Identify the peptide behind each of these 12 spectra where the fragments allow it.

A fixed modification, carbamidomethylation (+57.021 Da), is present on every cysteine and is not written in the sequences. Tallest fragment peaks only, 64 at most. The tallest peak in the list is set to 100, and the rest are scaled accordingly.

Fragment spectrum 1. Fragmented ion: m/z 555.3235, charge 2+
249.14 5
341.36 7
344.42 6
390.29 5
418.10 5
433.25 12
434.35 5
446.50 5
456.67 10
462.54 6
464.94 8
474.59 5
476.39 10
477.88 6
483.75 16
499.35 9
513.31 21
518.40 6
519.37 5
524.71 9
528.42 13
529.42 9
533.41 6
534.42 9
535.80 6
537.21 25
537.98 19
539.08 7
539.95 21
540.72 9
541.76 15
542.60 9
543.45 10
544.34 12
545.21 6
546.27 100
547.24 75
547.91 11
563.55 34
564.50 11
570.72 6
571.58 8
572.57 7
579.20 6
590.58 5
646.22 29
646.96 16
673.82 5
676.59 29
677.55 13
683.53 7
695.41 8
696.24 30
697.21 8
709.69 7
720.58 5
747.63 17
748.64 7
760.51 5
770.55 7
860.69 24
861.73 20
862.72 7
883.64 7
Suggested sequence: FTLALSSTLR via the M+1 peak
Reliability: secure
Assigned peaks: 344.42 -> b3-H2O, 433.25 -> b4, 434.35 -> b4 13C, 476.39 -> y4, 528.42 -> b5-H2O, 546.27 -> prec-H2O++, 563.55 -> y5, 564.50 -> y5 13C, 676.59 -> y6, 677.55 -> y6 13C, 720.58 -> b7, 747.63 -> y7, 748.64 -> y7 13C, 860.69 -> y8

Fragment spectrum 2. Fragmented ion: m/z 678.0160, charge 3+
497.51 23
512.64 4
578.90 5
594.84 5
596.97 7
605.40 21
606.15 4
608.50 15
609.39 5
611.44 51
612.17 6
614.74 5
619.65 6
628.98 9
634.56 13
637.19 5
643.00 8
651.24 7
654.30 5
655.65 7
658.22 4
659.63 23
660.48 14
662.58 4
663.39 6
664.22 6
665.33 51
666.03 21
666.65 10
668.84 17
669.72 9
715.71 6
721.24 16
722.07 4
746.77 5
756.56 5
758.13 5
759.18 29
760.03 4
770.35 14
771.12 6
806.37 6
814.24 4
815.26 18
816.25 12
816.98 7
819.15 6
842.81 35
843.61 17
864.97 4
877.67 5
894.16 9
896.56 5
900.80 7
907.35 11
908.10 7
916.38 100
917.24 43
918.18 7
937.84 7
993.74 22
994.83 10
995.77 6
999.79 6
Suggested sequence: SLFGSVRPFSGSSNSFQVK via the M+1 peak
Reliability: secure
Assigned peaks: 608.50 -> y5, 609.39 -> y5 13C, 611.44 -> y17+++ or b12++, 721.24 -> y13++, 770.35 -> y14++, 842.81 -> y16++, 896.56 -> y8, 916.38 -> y17++

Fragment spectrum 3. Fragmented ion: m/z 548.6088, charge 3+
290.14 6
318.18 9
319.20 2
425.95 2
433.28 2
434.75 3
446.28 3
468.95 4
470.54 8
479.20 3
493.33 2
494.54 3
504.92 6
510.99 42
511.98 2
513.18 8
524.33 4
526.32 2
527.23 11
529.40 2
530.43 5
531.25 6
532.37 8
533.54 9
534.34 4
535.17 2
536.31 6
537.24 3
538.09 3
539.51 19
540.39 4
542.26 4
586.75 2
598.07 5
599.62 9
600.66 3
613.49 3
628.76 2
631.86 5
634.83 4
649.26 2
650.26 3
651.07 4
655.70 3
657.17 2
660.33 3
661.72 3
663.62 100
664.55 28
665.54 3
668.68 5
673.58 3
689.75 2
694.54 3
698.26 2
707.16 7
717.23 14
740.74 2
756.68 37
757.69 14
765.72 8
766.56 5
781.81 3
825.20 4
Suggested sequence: MWGALQDM(+15.99)PHLLSK via the M+1 peak
Reliability: secure
Assigned peaks: 318.18 -> b2, 446.28 -> b4, 599.62 -> y10++, 663.62 -> y12++, 694.54 -> y6, 756.68 -> y13++

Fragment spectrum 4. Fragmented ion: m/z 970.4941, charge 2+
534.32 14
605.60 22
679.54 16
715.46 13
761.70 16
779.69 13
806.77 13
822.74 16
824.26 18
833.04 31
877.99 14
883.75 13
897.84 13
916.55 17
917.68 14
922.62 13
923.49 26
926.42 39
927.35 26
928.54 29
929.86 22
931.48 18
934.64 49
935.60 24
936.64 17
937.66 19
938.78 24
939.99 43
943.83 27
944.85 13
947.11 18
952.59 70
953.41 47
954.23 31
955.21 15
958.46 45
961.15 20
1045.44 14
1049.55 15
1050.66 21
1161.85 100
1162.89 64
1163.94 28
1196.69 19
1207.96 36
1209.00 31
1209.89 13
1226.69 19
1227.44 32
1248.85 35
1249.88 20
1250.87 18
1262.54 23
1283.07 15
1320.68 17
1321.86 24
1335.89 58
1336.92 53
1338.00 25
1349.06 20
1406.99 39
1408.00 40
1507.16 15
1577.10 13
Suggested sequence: YLSGLASSPEESNAVFIR
Reliability: secure
Assigned peaks: 605.60 -> b6 or y5, 761.70 -> b8-H2O, 779.69 -> b8, 806.77 -> y7, 1161.85 -> y10, 1162.89 -> y10 13C, 1248.85 -> y11, 1249.88 -> y11 13C, 1335.89 -> y12, 1336.92 -> y12 13C, 1406.99 -> y13, 1408.00 -> y13 13C, 1577.10 -> y15

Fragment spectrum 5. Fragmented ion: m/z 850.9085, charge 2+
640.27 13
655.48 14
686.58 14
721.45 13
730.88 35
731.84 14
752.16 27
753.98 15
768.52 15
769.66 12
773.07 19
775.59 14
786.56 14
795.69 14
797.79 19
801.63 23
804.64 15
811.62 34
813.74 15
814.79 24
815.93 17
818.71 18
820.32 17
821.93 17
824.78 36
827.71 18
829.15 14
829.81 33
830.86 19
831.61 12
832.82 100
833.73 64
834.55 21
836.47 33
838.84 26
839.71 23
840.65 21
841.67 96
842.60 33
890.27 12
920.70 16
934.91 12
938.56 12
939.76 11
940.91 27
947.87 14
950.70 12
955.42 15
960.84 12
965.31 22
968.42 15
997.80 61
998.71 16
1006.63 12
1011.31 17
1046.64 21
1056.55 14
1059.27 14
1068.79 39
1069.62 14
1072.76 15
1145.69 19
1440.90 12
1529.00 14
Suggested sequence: TCGAGWAGEGVVSLTVH
Reliability: uncertain
Assigned peaks: 655.48 -> y6, 811.62 -> y8, 841.67 -> prec-H2O++, 997.80 -> y10, 998.71 -> y10 13C, 1046.64 -> b11, 1068.79 -> y11, 1069.62 -> y11 13C, 1145.69 -> b12

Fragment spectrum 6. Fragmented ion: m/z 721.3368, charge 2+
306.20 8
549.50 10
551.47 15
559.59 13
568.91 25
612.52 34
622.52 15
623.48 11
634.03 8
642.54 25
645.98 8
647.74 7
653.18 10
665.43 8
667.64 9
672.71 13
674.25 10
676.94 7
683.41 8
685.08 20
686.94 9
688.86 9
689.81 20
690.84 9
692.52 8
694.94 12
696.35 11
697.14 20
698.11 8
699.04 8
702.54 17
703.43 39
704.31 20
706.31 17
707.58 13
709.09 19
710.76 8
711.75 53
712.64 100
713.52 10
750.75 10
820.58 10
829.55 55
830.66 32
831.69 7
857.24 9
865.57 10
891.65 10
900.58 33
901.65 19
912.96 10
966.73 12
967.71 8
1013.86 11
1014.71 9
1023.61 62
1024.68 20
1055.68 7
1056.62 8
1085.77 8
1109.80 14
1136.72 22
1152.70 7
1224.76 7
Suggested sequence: SAFLGTDQAAM(+15.99)DAK
Reliability: secure
Assigned peaks: 306.20 -> b3, 549.50 -> a6, 551.47 -> y5, 568.91 -> y11++, 622.52 -> y6, 642.54 -> y12++, 692.52 -> b7, 712.64 -> prec-H2O++, 820.58 -> b8, 865.57 -> y8, 891.65 -> b9, 966.73 -> y9, 967.71 -> y9 13C, 1023.61 -> y10, 1024.68 -> y10 13C, 1109.80 -> b11, 1136.72 -> y11, 1224.76 -> b12

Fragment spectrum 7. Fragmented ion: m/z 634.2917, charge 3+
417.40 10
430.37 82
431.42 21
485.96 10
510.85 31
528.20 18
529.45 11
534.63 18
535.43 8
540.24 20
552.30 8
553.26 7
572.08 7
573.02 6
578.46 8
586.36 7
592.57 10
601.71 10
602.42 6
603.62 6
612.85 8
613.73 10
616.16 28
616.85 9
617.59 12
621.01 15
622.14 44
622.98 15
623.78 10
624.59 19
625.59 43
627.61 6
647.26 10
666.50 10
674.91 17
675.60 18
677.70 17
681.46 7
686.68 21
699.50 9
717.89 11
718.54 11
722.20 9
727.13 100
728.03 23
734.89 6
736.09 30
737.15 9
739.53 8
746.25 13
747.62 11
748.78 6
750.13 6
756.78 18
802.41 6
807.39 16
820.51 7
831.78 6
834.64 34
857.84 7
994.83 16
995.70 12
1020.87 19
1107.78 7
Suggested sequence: DATTYFGGM(+15.99)FYTVPTGR via the M+1 peak
Reliability: uncertain
Assigned peaks: 430.37 -> y4, 431.42 -> y4 13C, 529.45 -> y5, 552.30 -> b5, 601.71 -> y11++, 674.91 -> y12++, 699.50 -> b6, 727.13 -> b13-H2O++, 736.09 -> b13++, 756.78 -> y13++, 834.64 -> b15++

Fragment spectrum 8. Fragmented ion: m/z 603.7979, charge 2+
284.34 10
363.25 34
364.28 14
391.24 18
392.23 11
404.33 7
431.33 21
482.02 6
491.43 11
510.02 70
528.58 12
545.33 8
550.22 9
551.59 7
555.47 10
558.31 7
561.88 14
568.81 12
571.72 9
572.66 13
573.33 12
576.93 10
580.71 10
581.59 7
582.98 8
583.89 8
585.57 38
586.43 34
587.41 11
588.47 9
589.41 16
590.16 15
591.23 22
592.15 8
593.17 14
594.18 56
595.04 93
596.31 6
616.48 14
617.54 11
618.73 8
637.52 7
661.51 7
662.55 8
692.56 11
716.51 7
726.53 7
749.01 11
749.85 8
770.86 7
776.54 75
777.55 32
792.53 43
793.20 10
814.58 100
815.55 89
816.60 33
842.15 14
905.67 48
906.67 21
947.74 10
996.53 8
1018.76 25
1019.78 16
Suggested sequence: TSLEN(+0.98)GLSEAGK
Reliability: favoured
Assigned peaks: 284.34 -> b3-H2O, 404.33 -> y4, 431.33 -> b4, 491.43 -> y5, 510.02 -> y10++, 595.04 -> prec-H2O++, 661.51 -> y7, 716.51 -> b7, 776.54 -> y8, 777.55 -> y8 13C, 905.67 -> y9, 906.67 -> y9 13C, 1018.76 -> y10, 1019.78 -> y10 13C

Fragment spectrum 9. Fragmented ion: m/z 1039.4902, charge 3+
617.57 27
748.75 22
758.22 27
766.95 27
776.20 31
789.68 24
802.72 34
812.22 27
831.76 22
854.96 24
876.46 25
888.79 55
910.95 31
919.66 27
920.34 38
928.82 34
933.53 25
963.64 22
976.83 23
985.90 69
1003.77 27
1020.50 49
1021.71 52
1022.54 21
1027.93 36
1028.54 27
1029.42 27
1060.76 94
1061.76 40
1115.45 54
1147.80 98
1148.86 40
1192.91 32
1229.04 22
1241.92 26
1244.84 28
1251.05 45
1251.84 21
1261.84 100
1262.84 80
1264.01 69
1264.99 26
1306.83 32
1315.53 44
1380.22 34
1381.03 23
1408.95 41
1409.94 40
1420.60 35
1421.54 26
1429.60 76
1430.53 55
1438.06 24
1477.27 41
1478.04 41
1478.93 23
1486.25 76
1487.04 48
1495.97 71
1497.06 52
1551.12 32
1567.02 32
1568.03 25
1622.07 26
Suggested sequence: KLEEW(+31.99)ASSQTASSLASFNSGDGDVEEVLK
Reliability: favoured
Assigned peaks: 617.57 -> y5, 748.75 -> y14++, 776.20 -> b14++, 789.68 -> b6, 831.76 -> y7, 854.96 -> b16++, 888.79 -> y8, 928.82 -> b17++, 976.83 -> b18-H2O++, 985.90 -> b18++, 1003.77 -> y9, 1029.42 -> b19++, 1060.76 -> y10, 1061.76 -> y10 13C, 1115.45 -> b21++, 1147.80 -> y11, 1148.86 -> y11 13C, 1241.92 -> b24-H2O++, 1244.84 -> y12-NH3, 1251.05 -> b24++, 1261.84 -> y12, 1262.84 -> y12 13C, 1315.53 -> b25++, 1408.95 -> y13, 1409.94 -> y13 13C, 1429.60 -> b27++, 1495.97 -> y14, 1497.06 -> y14 13C, 1551.12 -> b14, 1567.02 -> y15, 1568.03 -> y15 13C, 1622.07 -> b15

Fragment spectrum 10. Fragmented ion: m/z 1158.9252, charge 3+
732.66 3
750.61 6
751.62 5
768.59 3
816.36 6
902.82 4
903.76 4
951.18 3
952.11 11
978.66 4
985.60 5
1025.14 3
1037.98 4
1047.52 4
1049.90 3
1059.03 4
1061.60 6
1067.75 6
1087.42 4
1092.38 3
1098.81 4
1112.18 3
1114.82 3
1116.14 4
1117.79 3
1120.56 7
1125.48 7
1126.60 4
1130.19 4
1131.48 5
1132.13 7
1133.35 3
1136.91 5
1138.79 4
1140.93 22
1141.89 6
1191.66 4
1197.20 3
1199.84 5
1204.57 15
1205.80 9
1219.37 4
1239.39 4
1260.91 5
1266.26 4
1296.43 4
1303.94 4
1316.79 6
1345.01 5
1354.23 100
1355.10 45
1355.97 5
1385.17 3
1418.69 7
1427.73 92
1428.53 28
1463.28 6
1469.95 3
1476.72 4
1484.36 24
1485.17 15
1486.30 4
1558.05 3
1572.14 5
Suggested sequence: TATSFIFPTTGTGAWESALTN(+0.98)TLSPGDKIVSFR
Reliability: uncertain
Assigned peaks: 952.11 -> y27+++, 1061.60 -> y19++, 1204.57 -> y23++, 1354.23 -> y26++, 1427.73 -> y27++ or b28++, 1484.36 -> y28++ or b29++

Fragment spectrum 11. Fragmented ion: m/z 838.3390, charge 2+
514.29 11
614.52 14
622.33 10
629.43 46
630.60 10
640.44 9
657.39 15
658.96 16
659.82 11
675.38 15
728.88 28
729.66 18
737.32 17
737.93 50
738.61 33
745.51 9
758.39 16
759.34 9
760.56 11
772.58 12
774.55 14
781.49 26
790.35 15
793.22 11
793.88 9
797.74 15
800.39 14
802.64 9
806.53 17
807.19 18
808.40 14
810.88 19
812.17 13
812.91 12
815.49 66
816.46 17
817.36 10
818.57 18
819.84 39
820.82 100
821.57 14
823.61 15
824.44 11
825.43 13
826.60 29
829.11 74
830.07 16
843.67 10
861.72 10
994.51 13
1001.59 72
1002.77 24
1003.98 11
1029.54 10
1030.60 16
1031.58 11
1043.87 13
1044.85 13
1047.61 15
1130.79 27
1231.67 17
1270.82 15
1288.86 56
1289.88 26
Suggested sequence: NSWGTEWGEN(+0.98)GYM(+15.99)K
Reliability: secure
Assigned peaks: 514.29 -> y4, 629.43 -> y5, 630.60 -> y5 13C, 657.39 -> b6-H2O, 675.38 -> b6, 737.93 -> y12++, 758.39 -> y6, 759.34 -> y6 13C, 781.49 -> y13++, 815.49 -> y7, 816.46 -> y7 13C, 829.11 -> prec-H2O++, 1001.59 -> y8, 1002.77 -> y8 13C, 1029.54 -> b9-H2O, 1047.61 -> b9, 1231.67 -> y10, 1288.86 -> y11, 1289.88 -> y11 13C

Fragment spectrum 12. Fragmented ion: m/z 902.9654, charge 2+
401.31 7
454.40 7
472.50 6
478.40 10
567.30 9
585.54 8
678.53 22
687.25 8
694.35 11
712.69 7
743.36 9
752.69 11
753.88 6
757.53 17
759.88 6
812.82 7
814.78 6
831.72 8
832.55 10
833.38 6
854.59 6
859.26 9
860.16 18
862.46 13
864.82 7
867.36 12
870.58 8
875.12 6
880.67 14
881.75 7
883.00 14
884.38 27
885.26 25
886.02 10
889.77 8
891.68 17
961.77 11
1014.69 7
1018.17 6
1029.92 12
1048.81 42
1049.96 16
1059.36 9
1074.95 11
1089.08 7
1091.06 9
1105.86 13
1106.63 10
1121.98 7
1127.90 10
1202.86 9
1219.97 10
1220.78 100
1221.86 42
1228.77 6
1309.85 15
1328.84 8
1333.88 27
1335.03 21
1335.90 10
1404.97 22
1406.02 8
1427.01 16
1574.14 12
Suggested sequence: DSVVALN(+0.98)GPSWTVVFGR
Reliability: secure
Assigned peaks: 401.31 -> b4, 454.40 -> b5-H2O, 472.50 -> b5, 478.40 -> y4, 585.54 -> b6, 678.53 -> y6, 752.69 -> y14++, 757.53 -> b8, 854.59 -> b9, 864.82 -> y7, 1048.81 -> y9, 1049.96 -> y9 13C, 1105.86 -> y10, 1127.90 -> b11, 1202.86 -> y11-H2O, 1220.78 -> y11, 1221.86 -> y11 13C, 1228.77 -> b12, 1309.85 -> b13-H2O, 1333.88 -> y12, 1335.03 -> y12 13C, 1404.97 -> y13, 1406.02 -> y13 13C, 1427.01 -> b14, 1574.14 -> b15

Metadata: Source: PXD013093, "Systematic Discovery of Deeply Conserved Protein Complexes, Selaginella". The specimen is from Selaginella moellendorffii. Digestion: trypsin. Measured on Orbitrap Fusion Lumos. Fragment tolerance: 0.5 m/z.